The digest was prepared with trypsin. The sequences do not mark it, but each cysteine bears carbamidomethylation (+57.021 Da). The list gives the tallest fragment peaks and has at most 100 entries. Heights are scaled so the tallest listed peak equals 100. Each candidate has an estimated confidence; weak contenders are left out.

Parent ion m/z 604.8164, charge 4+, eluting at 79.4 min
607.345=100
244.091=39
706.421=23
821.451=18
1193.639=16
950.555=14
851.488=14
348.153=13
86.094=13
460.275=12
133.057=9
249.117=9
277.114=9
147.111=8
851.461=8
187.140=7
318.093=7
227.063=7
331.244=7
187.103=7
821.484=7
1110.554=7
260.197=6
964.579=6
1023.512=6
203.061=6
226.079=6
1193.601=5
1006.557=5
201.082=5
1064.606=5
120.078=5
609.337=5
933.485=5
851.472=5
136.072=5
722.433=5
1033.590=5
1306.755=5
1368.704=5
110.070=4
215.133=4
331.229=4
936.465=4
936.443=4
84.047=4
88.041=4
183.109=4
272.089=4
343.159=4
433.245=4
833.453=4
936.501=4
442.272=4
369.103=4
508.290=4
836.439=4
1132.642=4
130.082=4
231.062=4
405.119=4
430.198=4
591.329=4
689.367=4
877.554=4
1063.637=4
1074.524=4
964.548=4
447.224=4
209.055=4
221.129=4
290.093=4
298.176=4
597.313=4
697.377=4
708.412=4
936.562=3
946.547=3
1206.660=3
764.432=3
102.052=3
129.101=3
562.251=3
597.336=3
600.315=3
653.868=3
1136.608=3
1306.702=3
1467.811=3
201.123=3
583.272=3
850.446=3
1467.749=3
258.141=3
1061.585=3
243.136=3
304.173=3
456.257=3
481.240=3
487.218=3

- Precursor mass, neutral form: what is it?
  2415.236 Da, calculated as (m/z − 1.00728) × 4.

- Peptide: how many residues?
  22 amino acid residues.

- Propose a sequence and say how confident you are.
  DQVSGLLHTIELSSDDVFEAIK, 99%

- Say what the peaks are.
  y1	147.111
y2	260.197
y3	331.229
y4	460.275
y5	607.345
y5++	304.173
y6	706.421
y7	821.451
y8	936.465
y9	1023.512
b2	244.091
b3	343.159
b4	430.198
b5	487.218
b8	850.446
b11	1193.601
b11++	597.313
b12	1306.702
b13++	697.377
y1-H2O	129.101
y4-H2O	442.272
b2-H2O	226.079
b2-NH3	227.063
b6-NH3	583.272
b9-H2O	933.485
a1	88.041
parent-H2O++++	600.315
LS internal	201.123
DD internal	231.062
IE internal	243.136
SDD internal	318.093
FEA internal	348.153
VFEA internal	447.224
HTIE internal	481.240
imm. L/I	86.094
imm. H	110.070

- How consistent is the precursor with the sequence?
  The m/z calculates to 604.8115, so the error is +8.1 ppm.

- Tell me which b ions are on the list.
  b2, b3, b4, b5, b8, b11, b12 and b13.

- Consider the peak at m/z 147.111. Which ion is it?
  m/z 147.111 is due to y1, that is, the last residue (K), charge 1+.